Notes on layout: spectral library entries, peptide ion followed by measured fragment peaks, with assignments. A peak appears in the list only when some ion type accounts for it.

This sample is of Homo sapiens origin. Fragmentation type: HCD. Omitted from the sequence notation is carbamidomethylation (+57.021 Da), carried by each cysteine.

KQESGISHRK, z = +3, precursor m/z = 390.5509
(784.438, 182) = y7+
(530.256, 381) = b5+
(527.306, 1000) = y4+
(521.276, 244) = y9++
(512.767, 539) = y9-NH3++
(512.269, 268) = b9++
(457.244, 129) = y8++
(448.236, 183) = y8-H2O++
(440.273, 299) = y3+
(384.875, 659) = prec-NH3+++
(303.215, 152) = y2+
(264.156, 214) = y4++
(220.641, 136) = y3++
(129.102, 740) = y1-H2O+
(110.072, 163) = imm(H)
ID confidence: 0.99

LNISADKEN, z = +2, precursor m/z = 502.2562
(776.378, 247) = y7+
(759.354, 83) = y7-NH3+
(663.293, 601) = y6+
(646.266, 112) = y6-NH3+
(576.263, 260) = y5+
(505.224, 142) = y4+
(444.210, 97) = internal ADKE
(402.199, 120) = internal SADK
(390.198, 127) = y3+
(373.173, 75) = y3-NH3+
(228.134, 1000) = b2+
(211.108, 217) = b2-NH3+
(200.139, 198) = a2+
ID confidence: 0.99

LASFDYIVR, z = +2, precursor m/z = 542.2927
(970.490, 360) = y8+
(952.475, 36) = y8-H2O+
(899.458, 1000) = y7+
(812.428, 203) = y6+
(665.359, 543) = y5+
(550.334, 421) = y4+
(387.269, 102) = y3+
(350.133, 94) = internal SFD
(274.186, 73) = y2+
(272.157, 69) = b3+
(235.107, 76) = internal SF
(207.112, 254) = internal SF-CO
(185.128, 537) = b2+
(175.118, 334) = y1+
(159.076, 38) = internal AS
(157.133, 631) = a2+
(136.075, 126) = imm(Y)
(120.080, 299) = imm(F)
ID confidence: 0.99